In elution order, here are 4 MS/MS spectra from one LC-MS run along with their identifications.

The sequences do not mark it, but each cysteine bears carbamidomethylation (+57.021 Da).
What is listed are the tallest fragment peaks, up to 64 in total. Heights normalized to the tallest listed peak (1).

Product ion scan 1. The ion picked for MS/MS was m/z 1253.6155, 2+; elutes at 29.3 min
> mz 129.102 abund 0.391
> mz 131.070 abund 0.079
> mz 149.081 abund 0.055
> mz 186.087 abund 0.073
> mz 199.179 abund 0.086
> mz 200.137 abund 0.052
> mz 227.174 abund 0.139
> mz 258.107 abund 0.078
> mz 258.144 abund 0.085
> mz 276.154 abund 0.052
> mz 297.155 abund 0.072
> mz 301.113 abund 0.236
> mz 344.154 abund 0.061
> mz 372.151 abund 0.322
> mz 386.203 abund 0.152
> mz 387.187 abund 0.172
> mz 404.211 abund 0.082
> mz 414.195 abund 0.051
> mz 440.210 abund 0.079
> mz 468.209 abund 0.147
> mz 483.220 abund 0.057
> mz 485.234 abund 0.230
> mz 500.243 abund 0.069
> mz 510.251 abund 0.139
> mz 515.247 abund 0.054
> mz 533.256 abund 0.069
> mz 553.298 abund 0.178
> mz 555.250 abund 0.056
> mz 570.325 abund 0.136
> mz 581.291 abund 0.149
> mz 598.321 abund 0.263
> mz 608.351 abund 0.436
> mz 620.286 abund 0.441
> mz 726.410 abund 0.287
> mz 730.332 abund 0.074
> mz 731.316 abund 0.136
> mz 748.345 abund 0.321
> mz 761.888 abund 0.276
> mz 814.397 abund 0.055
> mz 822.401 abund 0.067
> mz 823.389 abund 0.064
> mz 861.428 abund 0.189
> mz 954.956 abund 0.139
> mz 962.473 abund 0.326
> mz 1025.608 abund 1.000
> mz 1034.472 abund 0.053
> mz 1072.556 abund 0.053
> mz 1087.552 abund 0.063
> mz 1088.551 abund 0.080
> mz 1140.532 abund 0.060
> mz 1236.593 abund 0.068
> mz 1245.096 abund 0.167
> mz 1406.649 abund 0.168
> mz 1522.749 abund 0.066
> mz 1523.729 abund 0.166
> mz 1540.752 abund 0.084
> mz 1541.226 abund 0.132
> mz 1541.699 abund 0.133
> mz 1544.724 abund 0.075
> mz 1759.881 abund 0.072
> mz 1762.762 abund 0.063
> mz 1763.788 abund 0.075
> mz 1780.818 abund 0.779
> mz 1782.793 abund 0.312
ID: ILGENAKPNYGCQVTIQSEQEK [confident, 99%]
Labelled peaks: y1-H2O (129.10), NA internal (186.09), a2 (199.18), AK internal (200.14), b2 (227.17), EQ internal (258.11), y2-H2O (258.14), y2 (276.15), GEN internal (301.11), GENA internal (372.15), y3-H2O (386.20), y3-NH3 (387.19), y3 (404.21), LGEN internal (414.20), b5-NH3 (510.25), y4-H2O (515.25), y4 (533.26), a6 (570.33), b6-NH3 (581.29), b6 (598.32), y5 (620.29), b7 (726.41), y6-H2O (730.33), y6-NH3 (731.32), y6 (748.35), b15-H2O^2 (814.40), y7 (861.43), y16^2 (954.96), y8 (962.47), y20^2 (1140.53), precursor-NH3^2 (1245.10), y12 (1406.65), y15-NH3 (1763.79), y15 (1780.82)

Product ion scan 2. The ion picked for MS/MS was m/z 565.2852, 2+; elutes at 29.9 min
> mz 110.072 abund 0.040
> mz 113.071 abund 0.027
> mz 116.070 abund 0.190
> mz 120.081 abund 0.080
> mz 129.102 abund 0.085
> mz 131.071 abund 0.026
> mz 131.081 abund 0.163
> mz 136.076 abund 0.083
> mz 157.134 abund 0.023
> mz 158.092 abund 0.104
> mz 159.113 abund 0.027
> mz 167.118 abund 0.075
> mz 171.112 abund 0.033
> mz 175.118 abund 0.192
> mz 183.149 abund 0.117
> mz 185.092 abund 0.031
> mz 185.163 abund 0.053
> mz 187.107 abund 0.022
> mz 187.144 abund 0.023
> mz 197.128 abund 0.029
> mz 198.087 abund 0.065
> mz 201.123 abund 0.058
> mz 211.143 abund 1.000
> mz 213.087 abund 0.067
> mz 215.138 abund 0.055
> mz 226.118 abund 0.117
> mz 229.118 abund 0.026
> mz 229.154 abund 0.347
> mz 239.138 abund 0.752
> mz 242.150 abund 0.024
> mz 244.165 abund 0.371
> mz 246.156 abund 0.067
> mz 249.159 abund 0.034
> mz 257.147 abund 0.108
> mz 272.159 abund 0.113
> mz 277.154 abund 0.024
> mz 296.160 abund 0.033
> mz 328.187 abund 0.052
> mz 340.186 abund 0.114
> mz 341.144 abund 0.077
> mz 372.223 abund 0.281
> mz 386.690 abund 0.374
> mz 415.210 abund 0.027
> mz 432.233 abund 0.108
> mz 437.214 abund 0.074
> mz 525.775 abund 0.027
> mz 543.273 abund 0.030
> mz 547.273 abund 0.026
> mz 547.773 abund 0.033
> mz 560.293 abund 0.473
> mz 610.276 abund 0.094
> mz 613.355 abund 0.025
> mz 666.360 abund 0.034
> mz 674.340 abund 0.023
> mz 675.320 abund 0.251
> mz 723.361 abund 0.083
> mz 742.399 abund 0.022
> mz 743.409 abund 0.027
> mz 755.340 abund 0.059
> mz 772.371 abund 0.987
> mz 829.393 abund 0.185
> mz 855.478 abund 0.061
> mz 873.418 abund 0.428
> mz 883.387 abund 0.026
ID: [Acetyl]-TLTPDQWAR [confident, 99%]
Labelled peaks: a1 (116.07), y1-NH3 (158.09), y1 (175.12), PD-CO internal (185.09), LT-CO internal (187.14), LT-H2O internal (197.13), PD internal (213.09), LT internal (215.14), a2 (229.15), b2-H2O (239.14), y2 (246.16), b2 (257.15), b3-H2O (340.19), PDQ internal (341.14), y6^2 (386.69), y3-NH3 (415.21), y3 (432.23), y7^2 (437.21), y4 (560.29), y5 (675.32), y6-NH3 (755.34), y6 (772.37), y7 (873.42)

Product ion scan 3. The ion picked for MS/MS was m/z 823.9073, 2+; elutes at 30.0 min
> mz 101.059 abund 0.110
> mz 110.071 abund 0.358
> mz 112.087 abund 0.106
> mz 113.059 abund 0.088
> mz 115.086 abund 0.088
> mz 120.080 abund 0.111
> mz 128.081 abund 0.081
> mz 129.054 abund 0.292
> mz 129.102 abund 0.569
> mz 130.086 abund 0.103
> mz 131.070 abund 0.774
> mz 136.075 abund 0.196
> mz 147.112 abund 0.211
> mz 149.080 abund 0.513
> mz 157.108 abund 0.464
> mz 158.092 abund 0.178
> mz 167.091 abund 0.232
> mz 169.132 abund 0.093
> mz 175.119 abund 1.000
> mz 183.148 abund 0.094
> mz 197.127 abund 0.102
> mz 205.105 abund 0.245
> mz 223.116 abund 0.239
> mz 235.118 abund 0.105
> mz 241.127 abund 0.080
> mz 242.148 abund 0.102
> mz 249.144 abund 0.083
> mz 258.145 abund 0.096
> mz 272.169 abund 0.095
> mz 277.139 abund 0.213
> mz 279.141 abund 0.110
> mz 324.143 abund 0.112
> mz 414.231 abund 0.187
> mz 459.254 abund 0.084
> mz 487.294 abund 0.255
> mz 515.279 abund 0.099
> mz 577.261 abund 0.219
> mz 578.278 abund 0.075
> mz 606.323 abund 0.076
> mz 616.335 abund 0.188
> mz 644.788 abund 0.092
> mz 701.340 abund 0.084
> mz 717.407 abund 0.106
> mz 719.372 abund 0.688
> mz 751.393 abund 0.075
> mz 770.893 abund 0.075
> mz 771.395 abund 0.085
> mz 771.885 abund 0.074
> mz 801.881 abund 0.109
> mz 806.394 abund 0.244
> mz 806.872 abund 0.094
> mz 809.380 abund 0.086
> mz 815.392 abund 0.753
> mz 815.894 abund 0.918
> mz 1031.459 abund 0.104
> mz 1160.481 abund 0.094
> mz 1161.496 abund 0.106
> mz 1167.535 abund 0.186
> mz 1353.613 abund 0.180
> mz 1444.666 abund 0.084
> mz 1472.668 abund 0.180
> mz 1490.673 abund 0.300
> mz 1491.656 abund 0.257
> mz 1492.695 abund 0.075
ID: RHWTFSSEEQLAR [confident, 99%]
Labelled peaks: imm H (110.07), imm R-NH3 (112.09), imm F (120.08), y1-H2O (157.11), y1-NH3 (158.09), y1 (175.12), b2-NH3 (277.14), y4 (487.29), y5 (616.34), b10^2 (644.79), b11^2 (701.34), b6 (815.39), b8 (1031.46), b9 (1160.48), y10 (1167.54), y11 (1353.61), b12 (1472.67), y12 (1490.67)

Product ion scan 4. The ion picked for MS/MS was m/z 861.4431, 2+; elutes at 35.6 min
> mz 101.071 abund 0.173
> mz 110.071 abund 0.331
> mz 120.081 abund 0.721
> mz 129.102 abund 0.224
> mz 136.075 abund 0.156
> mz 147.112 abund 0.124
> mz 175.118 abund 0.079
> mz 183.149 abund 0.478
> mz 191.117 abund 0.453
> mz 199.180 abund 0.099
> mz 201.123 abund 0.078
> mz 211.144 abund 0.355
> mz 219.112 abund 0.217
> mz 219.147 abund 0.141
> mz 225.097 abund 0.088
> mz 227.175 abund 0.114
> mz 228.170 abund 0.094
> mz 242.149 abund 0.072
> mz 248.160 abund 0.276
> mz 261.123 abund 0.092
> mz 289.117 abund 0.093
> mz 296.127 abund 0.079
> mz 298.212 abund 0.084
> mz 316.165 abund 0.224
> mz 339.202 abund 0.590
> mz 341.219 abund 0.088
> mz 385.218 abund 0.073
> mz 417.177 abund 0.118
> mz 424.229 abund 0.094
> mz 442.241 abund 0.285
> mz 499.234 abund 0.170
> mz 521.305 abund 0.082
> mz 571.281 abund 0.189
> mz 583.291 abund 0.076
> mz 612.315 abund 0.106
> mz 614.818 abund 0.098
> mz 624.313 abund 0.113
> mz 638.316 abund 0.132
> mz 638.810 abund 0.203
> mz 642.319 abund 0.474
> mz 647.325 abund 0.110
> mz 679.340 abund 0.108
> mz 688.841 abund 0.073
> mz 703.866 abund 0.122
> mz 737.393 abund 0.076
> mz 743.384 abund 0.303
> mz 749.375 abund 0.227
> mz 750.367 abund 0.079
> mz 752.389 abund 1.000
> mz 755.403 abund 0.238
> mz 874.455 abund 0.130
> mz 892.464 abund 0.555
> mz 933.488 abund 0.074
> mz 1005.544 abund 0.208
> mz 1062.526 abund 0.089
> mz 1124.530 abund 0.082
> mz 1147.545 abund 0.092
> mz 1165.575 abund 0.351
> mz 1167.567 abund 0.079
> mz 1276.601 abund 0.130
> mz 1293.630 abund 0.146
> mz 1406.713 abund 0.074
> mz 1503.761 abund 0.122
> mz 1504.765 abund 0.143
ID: AFPLQCIHIAEGHTK [confident, 99%]
Labelled peaks: imm Q (101.07), imm H (110.07), imm F (120.08), y1-H2O (129.10), y1 (147.11), PL-CO internal (183.15), a2 (191.12), PL internal (211.14), b2 (219.11), LQ internal (242.15), y2 (248.16), b3 (316.17), PLQ internal (339.20), y3 (385.22), y4-H2O (424.23), y4 (442.24), PLQC internal (499.23), y5 (571.28), y10^2 (583.29), PLQCI internal (612.32), y6-H2O (624.31), y11-H2O^2 (638.32), y11-NH3^2 (638.81), y6 (642.32), y11^2 (647.33), y12^2 (703.87), y7-H2O (737.39), y13-H2O^2 (743.38), PLQCIH internal (749.38), y13^2 (752.39), y7 (755.40), y8-H2O (874.46), y8 (892.46), y9 (1005.54), y10 (1165.58), y11-NH3 (1276.60), y11 (1293.63), y12 (1406.71), y13 (1503.76), y13 isotope (1504.77)

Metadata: This sample is of Homo sapiens origin. Sample conditions: run type: fraction series; strain: MHCC97H; material: cells; health: hepatocellular carcinoma; method: Q Exactive, data-dependent LC-MS/MS. Precursors were fragmented using HCD.